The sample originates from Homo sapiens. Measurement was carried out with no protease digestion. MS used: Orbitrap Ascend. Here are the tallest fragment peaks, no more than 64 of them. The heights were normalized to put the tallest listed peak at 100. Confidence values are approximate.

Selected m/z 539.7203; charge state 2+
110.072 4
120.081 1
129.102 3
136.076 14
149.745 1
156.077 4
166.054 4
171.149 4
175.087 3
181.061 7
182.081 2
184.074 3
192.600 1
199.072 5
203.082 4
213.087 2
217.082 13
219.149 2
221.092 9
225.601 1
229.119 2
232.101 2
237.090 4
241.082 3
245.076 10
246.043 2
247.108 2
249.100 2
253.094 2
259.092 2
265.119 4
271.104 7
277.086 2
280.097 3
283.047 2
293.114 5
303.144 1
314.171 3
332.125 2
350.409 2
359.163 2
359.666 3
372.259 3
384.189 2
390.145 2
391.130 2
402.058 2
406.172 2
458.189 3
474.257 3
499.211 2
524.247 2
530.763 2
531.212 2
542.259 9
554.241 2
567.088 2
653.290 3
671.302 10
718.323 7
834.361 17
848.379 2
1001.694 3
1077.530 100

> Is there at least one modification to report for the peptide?
No modification to report.

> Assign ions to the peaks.
156.08 -> y1 +H, 271.10 -> y2 +D, 384.19 -> y3 +I, 542.26 -> y5 +SA, 671.30 -> y6 +E, 834.36 -> y7 +Y, 245.08 -> b2 +DE, 253.09 -> y2-H2O, 524.25 -> y5-H2O, 653.29 -> y6-H2O, 217.08 -> a2, 531.21 -> precursor-NH3(2+), 110.07 -> immonium H, 136.08 -> immonium Y

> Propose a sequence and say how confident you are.
DEYESAIDH [0.99]

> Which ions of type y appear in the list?
y1, y2, y3, y5, y6 and y7.

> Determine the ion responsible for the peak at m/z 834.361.
m/z 834.361 is y7: the last 7 residues (YESAIDH), charge 1+.